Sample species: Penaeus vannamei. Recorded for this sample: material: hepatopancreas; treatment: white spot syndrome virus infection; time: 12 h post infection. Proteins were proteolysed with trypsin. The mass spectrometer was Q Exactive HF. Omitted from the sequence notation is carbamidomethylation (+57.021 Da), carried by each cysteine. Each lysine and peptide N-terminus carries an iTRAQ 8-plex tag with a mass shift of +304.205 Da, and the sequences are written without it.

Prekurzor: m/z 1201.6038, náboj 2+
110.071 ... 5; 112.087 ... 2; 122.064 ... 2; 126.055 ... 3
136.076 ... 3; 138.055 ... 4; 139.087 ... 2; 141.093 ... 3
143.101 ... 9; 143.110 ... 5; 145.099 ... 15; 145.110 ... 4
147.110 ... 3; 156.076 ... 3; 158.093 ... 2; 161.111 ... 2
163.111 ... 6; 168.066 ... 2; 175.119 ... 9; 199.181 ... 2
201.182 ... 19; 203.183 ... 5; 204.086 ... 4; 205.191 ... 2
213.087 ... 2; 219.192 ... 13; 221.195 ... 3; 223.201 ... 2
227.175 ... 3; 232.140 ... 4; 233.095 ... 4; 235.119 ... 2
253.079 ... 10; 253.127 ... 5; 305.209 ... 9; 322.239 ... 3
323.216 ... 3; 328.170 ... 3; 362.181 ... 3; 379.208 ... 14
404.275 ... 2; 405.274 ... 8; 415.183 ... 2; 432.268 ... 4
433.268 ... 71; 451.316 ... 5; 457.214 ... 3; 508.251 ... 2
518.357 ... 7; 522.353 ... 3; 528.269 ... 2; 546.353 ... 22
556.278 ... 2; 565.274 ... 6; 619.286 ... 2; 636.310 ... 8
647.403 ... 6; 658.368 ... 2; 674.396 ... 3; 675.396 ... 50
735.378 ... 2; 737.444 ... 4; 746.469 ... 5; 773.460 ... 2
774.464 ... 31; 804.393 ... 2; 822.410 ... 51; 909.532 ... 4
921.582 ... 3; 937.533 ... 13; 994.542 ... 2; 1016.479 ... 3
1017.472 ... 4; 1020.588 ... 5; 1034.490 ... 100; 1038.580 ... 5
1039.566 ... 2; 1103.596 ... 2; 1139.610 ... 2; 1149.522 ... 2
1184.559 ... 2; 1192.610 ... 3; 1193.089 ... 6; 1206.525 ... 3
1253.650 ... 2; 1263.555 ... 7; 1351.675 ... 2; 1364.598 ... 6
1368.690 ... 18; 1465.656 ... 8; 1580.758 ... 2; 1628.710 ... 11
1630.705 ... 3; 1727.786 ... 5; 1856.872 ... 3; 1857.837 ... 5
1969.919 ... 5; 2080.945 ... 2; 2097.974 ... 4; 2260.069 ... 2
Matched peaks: y(1) +R 175.119; y(2) +G 232.140; y(3) +F 379.208; y(4) +E 508.251; y(5) +G 565.274; y(6) +A 636.310; y(7) +V 735.378; y(8) +S 822.410; y(10) +PD 1034.490; y(11) +D 1149.522; y(12) +G 1206.525; y(13) +G 1263.555; y(14) +T 1364.598; y(15) +T 1465.656; y(16) +Y 1628.710; y(17) +V 1727.786; y(19) +LE 1969.919; b(1) +Q 433.268; b(2) +L 546.353; b(3) +E 675.396; b(4) +V 774.464; b(5) +Y 937.533; b(6) +T 1038.580; b(7) +T 1139.610; b(9) +GG 1253.650; b(10) +D 1368.690; b(12) +PD 1580.758; y(1)-NH3 158.093; y(3)-NH3 362.181; y(6)-NH3 619.286; y(8)-H2O 804.393; y(10)-H2O 1016.479; y(10)-NH3 1017.472; b(3)-NH3 658.368; b(10)-NH3 1351.675; a(1) 405.274; a(2) 518.357; a(3) 647.403; a(4) 746.469; a(5) 909.532; prec-NH3^2 1193.089; internal-DP 213.087; imm(R-NH3) 112.087; imm(Y) 136.076; tag ion 305.209
Call: QLEVYTTGGDPDSVAGEFGR (90%)
Modified residues: only the fixed ones | Theoretical neutral mass: 2401.1704 Da | Observed mass: 2401.193 Da